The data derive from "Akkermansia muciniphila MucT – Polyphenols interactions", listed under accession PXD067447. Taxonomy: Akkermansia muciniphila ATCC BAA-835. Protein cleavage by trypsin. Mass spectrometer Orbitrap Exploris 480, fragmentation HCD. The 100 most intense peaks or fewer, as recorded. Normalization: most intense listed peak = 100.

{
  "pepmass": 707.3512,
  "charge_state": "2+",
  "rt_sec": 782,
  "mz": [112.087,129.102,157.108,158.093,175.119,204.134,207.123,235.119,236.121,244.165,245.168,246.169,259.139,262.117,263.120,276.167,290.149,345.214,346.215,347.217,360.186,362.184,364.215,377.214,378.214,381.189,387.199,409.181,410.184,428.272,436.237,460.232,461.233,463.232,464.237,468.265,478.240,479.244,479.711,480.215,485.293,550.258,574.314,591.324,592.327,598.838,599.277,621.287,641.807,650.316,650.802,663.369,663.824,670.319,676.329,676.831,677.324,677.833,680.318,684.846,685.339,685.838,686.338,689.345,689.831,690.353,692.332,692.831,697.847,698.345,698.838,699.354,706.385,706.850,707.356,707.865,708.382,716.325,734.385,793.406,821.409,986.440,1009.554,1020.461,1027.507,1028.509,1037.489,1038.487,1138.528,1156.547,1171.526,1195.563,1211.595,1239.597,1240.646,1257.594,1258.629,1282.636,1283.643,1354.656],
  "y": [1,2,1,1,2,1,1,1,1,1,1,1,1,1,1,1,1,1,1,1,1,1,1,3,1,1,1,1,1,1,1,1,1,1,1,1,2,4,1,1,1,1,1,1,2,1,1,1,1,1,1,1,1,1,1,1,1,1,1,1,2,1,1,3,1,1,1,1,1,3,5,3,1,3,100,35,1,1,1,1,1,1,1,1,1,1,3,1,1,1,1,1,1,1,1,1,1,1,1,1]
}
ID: RTEYAISTDTTR
Confidence: high, 99%
Modifications: none | Chemical formula: C58H96N18O23 | Calculated monoisotopic mass: 1412.6896 Da | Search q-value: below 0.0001 | Protein's organism: Akkermansia muciniphila | Residues the ladder does not order: T8-D9
Annotated peaks: 707.356 (parent++), 698.838 (parent-NH3++), 1037.489 (b9+), 377.214 (y3+), 698.345 (parent-H2O++), 175.119 (y1+), 1038.487 (b9+ iso1), 1257.594 (y11+), 1027.507 (y9+), 734.385 (b6+), 157.108 (y1-H2O+), 112.087 (immonium R-NH3), 387.199 (b3+), 1239.597 (b11+), 621.287 (b5+), 158.093 (y1-NH3+), 1156.547 (y10+), 259.139 (y2-NH3+), 1020.461 (b9-NH3+), 1138.528 (b10+), 680.318 (y6+), 793.406 (y7+), 1211.595 (a11+), 706.385 (a6+), 360.186 (y3-NH3+), 378.214 (y3+ iso1), 1028.509 (y9+ iso1), 821.409 (b7+), 276.167 (y2+), 550.258 (b4+)